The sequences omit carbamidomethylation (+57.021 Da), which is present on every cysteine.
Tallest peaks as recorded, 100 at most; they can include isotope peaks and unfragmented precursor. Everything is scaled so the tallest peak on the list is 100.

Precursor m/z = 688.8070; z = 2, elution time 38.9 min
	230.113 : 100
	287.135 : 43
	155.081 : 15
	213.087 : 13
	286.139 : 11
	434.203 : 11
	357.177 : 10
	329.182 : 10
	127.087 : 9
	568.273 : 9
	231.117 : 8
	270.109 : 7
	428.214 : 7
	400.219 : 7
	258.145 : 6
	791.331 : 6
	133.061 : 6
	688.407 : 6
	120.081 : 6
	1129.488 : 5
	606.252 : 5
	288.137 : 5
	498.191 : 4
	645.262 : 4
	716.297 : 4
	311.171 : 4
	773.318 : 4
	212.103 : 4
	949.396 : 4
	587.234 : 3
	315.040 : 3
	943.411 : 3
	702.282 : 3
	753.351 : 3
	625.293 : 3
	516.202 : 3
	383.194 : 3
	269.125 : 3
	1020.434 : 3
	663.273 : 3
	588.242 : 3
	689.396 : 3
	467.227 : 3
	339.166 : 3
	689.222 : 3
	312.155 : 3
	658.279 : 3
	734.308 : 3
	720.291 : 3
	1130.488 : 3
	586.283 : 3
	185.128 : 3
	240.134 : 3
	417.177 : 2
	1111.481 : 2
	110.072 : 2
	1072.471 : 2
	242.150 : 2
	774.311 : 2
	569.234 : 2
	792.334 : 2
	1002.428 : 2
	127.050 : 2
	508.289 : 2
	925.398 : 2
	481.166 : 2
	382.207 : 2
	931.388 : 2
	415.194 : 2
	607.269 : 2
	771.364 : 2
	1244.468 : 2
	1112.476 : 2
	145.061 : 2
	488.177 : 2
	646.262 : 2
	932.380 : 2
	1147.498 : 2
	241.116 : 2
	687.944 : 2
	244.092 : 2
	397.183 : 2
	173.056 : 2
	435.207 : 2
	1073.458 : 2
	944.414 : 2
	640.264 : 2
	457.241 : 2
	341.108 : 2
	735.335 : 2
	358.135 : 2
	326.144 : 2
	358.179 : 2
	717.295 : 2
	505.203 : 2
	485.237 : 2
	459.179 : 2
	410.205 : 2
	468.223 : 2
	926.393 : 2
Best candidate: N(+0.98)GLAAGTGQGDFGPN [0.99]
Modified residues: deamidation on N1; Monoisotopic mass: 1375.6004 Da; Precursor error: -0.7 ppm; Species: Homo sapiens; Observed mass: 1375.599 Da
Labelled peaks: 120.081 [imm. F], 127.087 [internal-GP-CO], 133.061 [y1], 145.061 [a2], 155.081 [internal-GP], 173.056 [b2], 185.128 [internal-LA], 212.103 [y2-H2O], 213.087 [y2-NH3], 230.113 [y2], 231.117 [y2 M+1], 242.150 [internal-GLA], 258.145 [a3], 269.125 [y3-H2O], 270.109 [y3-NH3], 286.139 [b3], 287.135 [y3], 288.137 [y3 M+1], 329.182 [a4], 339.166 [b4-H2O], 357.177 [b4], 358.135 [internal-GQGD], 358.179 [b4 M+1], 400.219 [a5], 410.205 [b5-H2O], 417.177 [y4-NH3], 428.214 [b5], 434.203 [y4], 435.207 [y4 M+1], 457.241 [a6], 467.227 [b6-H2O], 485.237 [b6], 568.273 [b7-H2O], 586.283 [b7], 606.252 [y6], 625.293 [b8-H2O], 716.297 [y7-H2O], 717.295 [y7-H2O M+1], 734.308 [y7], 753.351 [b9-H2O], 771.364 [b9], 773.318 [y8-H2O], 774.311 [y8-NH3], 791.331 [y8], 792.334 [y8 M+1], 925.398 [b11-H2O], 926.393 [b11-H2O M+1], 931.388 [y10-H2O], 943.411 [b11], 944.414 [b11 M+1], 949.396 [y10], 1002.428 [y11-H2O], 1020.434 [y11], 1072.471 [b12-H2O], 1073.458 [b12-NH3], 1129.488 [b13-H2O], 1130.488 [b13-H2O M+1], 1147.498 [b13]

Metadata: Sample origin: Homo sapiens. Peptide fragmentation: HCD.